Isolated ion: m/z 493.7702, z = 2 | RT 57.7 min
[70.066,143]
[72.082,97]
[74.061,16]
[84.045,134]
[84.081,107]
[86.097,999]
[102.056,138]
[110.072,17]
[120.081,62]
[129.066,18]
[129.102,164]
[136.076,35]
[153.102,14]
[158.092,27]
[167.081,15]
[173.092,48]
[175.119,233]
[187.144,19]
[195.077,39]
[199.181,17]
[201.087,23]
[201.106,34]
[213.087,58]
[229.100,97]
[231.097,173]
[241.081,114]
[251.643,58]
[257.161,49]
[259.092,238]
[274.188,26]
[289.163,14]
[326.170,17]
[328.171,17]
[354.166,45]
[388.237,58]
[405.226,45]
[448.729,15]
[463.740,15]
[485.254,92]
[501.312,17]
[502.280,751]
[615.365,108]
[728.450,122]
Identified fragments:
175.119  y(1) +R
274.188  y(2) +V
405.226  y(3) +M
502.280  y(4) +P
251.643  y(4)^2+
615.365  y(5) +L
728.450  y(6) +L
259.092  b(2) +EE
485.254  b(4) +LL
158.092  y(1)-17
257.161  y(2)-17
241.081  b(2)-18
354.166  b(3)-18
102.056  a(1)
231.097  a(2)
201.106  int PM-28
229.100  int PM
328.171  int PMV
70.066  immonium P
72.082  immonium V
84.045  immonium E-18
86.097  immonium L/I
Candidate: EELLPMVR
Assignment confidence: confident
Close rivals: none in contention
PTMs: none | Formula: C43H75N11O13S | Intensity explained: 83% | Cleavages seen: 6 of 7 | Observed mass: 985.526 Da | Residues whose order the peaks leave open: none

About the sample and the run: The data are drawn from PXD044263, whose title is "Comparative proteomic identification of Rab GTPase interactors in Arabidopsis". The sample material stems from Arabidopsis thaliana. Liquid-grown seedling roots treated with NAA; DTSSP crosslinking, microsome solubilisation in CHAPS, anti-GFP magnetic bead co-IP; short SDS-PAGE, in-gel trypsin digestion; C18 nanoLC 60 min gradient, Q Exactive HF, top-12 HCD. Experimental condition: strain: Col-0; material: roots; treatment: naphthyl acetic acid; dose: 5 µM; time: 3 days after treatment (17 days growth); medium: 0.3x Murashige and Skoog, 1% sucrose, liquid; extract: anti-GFP co-immunoprecipitation of crosslinked microsomes. The digestion used trypsin.